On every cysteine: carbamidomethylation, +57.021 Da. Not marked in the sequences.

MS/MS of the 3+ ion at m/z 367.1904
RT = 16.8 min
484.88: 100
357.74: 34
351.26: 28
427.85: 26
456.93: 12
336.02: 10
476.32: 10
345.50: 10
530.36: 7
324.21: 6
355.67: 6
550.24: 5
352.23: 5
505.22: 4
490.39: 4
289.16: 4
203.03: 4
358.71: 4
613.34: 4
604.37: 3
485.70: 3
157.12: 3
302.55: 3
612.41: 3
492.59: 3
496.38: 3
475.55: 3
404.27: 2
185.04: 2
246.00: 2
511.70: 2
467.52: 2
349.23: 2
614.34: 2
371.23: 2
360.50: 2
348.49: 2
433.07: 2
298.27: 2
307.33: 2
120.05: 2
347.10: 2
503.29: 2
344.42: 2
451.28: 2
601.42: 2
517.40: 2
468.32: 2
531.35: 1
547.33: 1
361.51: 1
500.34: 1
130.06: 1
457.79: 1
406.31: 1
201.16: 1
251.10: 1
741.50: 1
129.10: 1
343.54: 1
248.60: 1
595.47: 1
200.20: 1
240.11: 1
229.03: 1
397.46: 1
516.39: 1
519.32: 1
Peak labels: {"289.16": "y3", "404.27": "y4", "505.22": "y5", "604.37": "y6", "302.55": "y6^2", "427.85": "y8^2", "484.88": "y9^2", "246.00": "b2", "496.38": "b4"}
Peptide candidates:
1. MNIHVTDAAK | 0.99
Modifications: none
Elemental formula: C46H78N14O15S
Calculated monoisotopic mass: 1098.5492 Da
Mass error: +0.2 ppm
Backbone bonds with an ion: 6 of 9
Stretches of unproven order: I3-H4, A8-K10

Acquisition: Sampled organism(s): Bacillus subtilis subsp. subtilis str. 168. Sample conditions: strain: 168 trp+; material: cells (intracellular proteins); extract: Lys-C digest; method: LTQ Orbitrap Elite, CID. Spectra were acquired by CID fragmentation. Expect fragment mass errors of up to 0.5 m/z.